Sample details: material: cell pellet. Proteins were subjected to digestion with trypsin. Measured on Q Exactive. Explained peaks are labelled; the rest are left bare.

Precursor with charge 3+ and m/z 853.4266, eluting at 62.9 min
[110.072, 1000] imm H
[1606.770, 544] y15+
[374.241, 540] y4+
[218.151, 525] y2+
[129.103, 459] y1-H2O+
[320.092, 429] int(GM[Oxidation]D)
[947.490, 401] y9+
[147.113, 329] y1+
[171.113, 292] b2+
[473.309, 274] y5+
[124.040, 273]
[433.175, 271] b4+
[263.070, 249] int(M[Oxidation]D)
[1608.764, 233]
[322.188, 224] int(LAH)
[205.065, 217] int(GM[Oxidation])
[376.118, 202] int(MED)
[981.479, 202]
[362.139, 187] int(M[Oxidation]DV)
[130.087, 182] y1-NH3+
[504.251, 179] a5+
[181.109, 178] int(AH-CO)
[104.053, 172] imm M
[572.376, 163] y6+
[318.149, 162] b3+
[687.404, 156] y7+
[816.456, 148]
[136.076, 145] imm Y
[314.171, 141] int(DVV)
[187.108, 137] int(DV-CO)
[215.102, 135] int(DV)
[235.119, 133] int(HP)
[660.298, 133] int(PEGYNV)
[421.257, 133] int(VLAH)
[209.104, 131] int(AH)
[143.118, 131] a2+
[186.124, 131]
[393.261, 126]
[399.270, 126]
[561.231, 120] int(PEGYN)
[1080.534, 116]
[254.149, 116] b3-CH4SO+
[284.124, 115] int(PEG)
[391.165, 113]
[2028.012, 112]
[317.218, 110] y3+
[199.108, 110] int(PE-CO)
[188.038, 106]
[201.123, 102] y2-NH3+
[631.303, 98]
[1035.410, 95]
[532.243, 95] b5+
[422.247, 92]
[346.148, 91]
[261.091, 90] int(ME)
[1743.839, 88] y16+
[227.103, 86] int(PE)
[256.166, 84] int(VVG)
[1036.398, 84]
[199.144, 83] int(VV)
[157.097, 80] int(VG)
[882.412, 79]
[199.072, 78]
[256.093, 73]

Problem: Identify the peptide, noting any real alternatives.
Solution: LGM[Oxidation]DVVLAHPEGYNVMEDVVGVAK
Certainty: very strong

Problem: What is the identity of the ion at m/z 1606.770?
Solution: You are looking at y15+ at m/z 1606.770, which corresponds to the last 15 residues (PEGYNVMEDVVGVAK), charge 1+.